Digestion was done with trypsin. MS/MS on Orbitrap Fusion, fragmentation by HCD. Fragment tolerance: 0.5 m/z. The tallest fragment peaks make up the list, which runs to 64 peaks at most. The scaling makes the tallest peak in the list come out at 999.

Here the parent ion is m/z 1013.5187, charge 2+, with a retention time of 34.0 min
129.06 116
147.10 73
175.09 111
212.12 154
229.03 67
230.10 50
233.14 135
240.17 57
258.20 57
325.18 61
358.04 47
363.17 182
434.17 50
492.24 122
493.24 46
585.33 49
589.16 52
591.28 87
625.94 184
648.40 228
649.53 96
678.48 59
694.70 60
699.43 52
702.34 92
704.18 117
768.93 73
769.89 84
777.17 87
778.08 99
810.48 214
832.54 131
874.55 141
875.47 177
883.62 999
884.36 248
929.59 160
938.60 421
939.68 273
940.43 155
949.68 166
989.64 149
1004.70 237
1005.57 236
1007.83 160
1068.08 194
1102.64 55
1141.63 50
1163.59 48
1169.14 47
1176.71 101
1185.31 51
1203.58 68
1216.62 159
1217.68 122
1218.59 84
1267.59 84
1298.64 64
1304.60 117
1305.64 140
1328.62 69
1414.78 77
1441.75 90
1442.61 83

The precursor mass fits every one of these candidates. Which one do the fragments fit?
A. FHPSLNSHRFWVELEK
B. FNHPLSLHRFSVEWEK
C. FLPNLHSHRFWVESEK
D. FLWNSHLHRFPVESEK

FLPNLHSHRFWVESEK, option C.

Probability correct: 99%
Peak identities: y1 at 147.10, y3 at 363.17, y4 at 492.24, y5 at 591.28, y6 at 777.17, y10 at 1304.60, y11 at 1441.75, y12²⁺ at 778.08, y14²⁺ at 883.62, b3 at 358.04, b5 at 585.33, b9 at 1102.64, b13²⁺ at 832.54, y1-H2O at 129.06, y2-H2O at 258.20, y12-H2O²⁺ at 768.93, y14-H2O²⁺ at 874.55, b8-NH3 at 929.59, a2 at 233.14, b15²⁺ or y15²⁺ at 940.43, parent-H2O²⁺ at 1004.70, y4 isotope at 493.24, y11 isotope at 1442.61